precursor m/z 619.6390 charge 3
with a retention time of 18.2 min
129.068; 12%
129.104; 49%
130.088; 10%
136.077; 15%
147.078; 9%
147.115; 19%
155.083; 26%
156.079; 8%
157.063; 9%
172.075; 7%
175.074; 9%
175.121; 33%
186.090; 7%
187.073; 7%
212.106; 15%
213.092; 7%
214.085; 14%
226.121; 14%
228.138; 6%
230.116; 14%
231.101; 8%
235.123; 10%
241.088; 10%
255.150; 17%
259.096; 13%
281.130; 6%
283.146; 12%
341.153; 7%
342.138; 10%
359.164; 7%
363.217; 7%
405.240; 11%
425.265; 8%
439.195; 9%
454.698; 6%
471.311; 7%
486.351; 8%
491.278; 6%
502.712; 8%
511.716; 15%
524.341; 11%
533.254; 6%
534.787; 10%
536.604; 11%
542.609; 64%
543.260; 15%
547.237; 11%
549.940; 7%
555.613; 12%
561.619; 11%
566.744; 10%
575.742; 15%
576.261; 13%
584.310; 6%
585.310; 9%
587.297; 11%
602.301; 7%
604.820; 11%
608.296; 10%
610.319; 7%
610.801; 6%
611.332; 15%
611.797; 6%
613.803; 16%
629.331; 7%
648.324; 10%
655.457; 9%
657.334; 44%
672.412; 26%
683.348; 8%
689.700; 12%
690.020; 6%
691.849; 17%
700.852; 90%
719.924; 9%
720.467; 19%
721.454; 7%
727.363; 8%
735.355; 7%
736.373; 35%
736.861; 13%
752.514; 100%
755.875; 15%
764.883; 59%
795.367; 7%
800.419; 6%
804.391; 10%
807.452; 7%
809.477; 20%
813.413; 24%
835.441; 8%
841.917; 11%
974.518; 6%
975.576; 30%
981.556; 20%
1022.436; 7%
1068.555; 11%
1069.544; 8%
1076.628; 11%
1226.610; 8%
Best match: SSGPGASSGTSGDHGELVVR
Probability: 99%
Runners-up: none
Elemental formula: C74H121N25O31 | Monoisotopic mass: 1855.8660 Da | Cleavages seen: 13 of 19 | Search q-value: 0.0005 | From protein: Elongation factor 1-delta (EEF1D, P29692) | Residues: 64-83 | Taxon: Homo sapiens | Observed mass: 1855.895 Da | Order not fixed by the main ion series: S11-D13, G15-E16, L17-V19
Ions assigned: {"a2": 147.078, "b2-H2O": 157.063, "b2": 175.074, "y1": 175.121, "int(GPG)": 212.106, "b3-H2O": 214.085, "int(PGA)": 226.121, "int(GPGA)": 283.146, "y7^2+": 405.240, "b6-H2O": 439.195, "y4": 486.351, "y10^2+": 534.787, "y17^3+": 542.609, "y18^3+": 561.619, "y11^2+": 585.310, "y12-H2O^2+": 604.820, "y13-H2O^2+": 648.324, "y13^2+": 657.334, "y6": 672.412, "y14-H2O^2+": 691.849, "y14^2+": 700.852, "y15-H2O^2+": 727.363, "y15^2+": 736.373, "y16-H2O^2+": 755.875, "y16^2+": 764.883, "y17-H2O^2+": 804.391, "y7": 809.477, "y17^2+": 813.413, "y18^2+": 841.917, "y10": 1068.555, "y12": 1226.610}

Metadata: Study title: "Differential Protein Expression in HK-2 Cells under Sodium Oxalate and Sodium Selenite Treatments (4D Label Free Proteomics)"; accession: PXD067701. Organism: Homo sapiens. Experimental condition: strain: HK-2; material: cells. The protease here was trypsin. MS instrument: Q Exactive | fragmentation: HCD.